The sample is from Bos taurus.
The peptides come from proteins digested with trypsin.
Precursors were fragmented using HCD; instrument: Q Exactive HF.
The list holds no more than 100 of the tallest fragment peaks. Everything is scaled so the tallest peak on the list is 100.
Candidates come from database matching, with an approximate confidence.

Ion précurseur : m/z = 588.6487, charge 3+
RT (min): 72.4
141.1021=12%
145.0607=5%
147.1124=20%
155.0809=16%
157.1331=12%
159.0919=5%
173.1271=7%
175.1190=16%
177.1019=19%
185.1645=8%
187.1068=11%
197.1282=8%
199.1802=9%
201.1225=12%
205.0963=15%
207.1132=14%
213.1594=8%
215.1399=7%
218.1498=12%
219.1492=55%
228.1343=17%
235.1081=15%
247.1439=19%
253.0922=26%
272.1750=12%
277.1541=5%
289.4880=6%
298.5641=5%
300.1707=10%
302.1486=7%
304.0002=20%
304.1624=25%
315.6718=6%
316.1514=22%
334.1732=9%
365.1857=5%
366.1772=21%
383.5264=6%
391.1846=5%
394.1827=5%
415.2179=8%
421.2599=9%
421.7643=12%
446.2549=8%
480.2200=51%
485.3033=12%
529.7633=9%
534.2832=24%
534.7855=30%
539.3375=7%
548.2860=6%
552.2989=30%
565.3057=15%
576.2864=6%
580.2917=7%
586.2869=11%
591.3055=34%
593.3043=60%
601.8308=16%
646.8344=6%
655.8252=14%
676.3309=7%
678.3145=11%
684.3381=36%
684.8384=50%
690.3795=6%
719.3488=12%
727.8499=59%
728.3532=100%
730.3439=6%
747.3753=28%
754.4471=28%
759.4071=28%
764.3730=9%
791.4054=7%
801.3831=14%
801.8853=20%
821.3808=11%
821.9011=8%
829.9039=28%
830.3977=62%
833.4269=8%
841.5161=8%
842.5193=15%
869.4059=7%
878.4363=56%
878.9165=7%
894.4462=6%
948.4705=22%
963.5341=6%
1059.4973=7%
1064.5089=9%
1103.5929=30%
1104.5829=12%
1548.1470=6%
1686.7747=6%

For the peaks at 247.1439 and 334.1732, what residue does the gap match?
Subtraction gives 87.0293, which matches the residue mass of serine (S) (87.0320).

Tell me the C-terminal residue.
Lysine [K].

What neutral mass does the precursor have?
From (m/z − 1.00728) × 3 we get 1762.924 Da.

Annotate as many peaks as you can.
147.1124: y1 | 201.1225: y2-17 | 218.1498: y2 | 219.1492: a2 | 247.1439: b2 | 334.1732: b3 | 446.2549: y9^2 | 485.3033: y5 | 552.2989: y11^2 | 601.8308: y12^2 | 754.4471: y8 | 759.4071: y15^2 | 1103.5929: y11

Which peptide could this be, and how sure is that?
{"VFSLDVPDHPATPGLAK": 0.99}
Probable second peptide in the scan: DHINLPGFSGENPLRGPNEER, 4+, precursor 587.79. Ions: 175.1190: y1 | 253.0922: b2 | 304.1624: y2 | 366.1772: b3 | 480.2200: b4 | 593.3043: b5 | 747.3753: b7 | 894.4462: b8